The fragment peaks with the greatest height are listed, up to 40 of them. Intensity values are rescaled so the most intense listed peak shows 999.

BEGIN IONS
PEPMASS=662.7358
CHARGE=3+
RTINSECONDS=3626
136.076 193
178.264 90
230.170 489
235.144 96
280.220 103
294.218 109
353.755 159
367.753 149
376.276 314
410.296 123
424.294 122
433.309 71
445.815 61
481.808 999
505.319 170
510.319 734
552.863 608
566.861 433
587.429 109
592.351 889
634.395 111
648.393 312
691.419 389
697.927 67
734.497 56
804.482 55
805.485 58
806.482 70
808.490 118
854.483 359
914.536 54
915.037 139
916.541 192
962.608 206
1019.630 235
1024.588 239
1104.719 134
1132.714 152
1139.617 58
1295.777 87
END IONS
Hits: {"(+229.16)-K(+229.16)FLDGIYVSEK(+229.16)": 0.99}
Modifications: a TMT 6/10/11-plex tag on the N-terminus, a TMT 6/10/11-plex tag on K1 and a TMT 6/10/11-plex tag on K11 | Elemental formula: C85[13C]12H155N16[15N]3O24 | Mass error: +2.5 ppm | Intensity explained: 77% | Cleavages seen: 10 of 10 | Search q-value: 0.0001 | Order taken from the database: none
What each peak is:
136.076 imm. Y
230.170 cleaved tag
294.218 b1++
367.753 b2++
376.276 y1
424.294 b3++
481.808 b4++
505.319 y2
510.319 b5++
566.861 b6++
587.429 b1
592.351 y3
648.393 b7++
691.419 y4
697.927 b8++
734.497 b2
854.483 y5
962.608 b4
1019.630 b5
1024.588 y7
1104.719 a6
1132.714 b6
1139.617 y8
1295.777 b7

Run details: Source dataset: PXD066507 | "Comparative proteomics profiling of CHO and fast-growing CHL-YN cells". This one is from Cricetulus griseus. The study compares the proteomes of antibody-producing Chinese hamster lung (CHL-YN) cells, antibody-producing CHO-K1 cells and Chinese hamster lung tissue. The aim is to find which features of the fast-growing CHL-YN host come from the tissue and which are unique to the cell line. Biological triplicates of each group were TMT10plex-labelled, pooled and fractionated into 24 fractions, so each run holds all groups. Conditions of this sample: tmt channels: CHO-K1-IgG cells, CHL-YN-IgG cells, lung tissue (triplicates); fraction: 24. Protease used: trypsin. Note that the data were acquired on Orbitrap Fusion Lumos with HCD fragmentation.